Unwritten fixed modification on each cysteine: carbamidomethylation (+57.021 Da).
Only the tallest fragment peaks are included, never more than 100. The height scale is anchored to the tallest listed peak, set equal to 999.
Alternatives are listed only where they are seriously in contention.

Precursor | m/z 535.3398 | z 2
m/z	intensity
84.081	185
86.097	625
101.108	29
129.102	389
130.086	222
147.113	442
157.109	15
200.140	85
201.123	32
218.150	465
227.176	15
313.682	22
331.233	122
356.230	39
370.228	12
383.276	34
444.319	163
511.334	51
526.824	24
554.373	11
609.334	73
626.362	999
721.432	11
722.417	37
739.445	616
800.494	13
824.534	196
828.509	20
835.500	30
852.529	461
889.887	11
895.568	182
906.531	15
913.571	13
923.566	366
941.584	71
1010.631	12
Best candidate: RLLQDILAK (99%)
Formula: C48H88N14O13 | Precursor mass error: -0.5 ppm | Bonds covered: 8 of 8 | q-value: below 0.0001
Fragment matches: K-NH3 immonium = 84.081, L/I immonium = 86.097, K immonium = 101.108, y1-H2O = 129.102, y1-NH3 = 130.086, y1 = 147.113, y2-H2O = 200.140, y2-NH3 = 201.123, y2 = 218.150, LL internal = 227.176, b5++ = 313.682, y3 = 331.233, b6++ = 370.228, b3 = 383.276, y4 = 444.319, b4 = 511.334, parent-NH3++ = 526.824, b5-NH3 = 609.334, b5 = 626.362, b6-H2O = 721.432, b6-NH3 = 722.417, b6 = 739.445, y7 = 800.494, a7 = 824.534, b7-NH3 = 835.500, b7 = 852.529, y8-H2O = 895.568, y8 = 913.571, b8 = 923.566

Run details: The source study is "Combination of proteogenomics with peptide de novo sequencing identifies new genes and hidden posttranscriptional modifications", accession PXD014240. Organism of origin: Sordaria macrospora. The sample: strain: R19027 (wild type); genotype: wild type; genome: PRJNA391581; material: mycelium; time: 7 days; medium: BMM liquid medium; method: trypsin digestion, pH 8. Enzyme used for proteolysis: trypsin.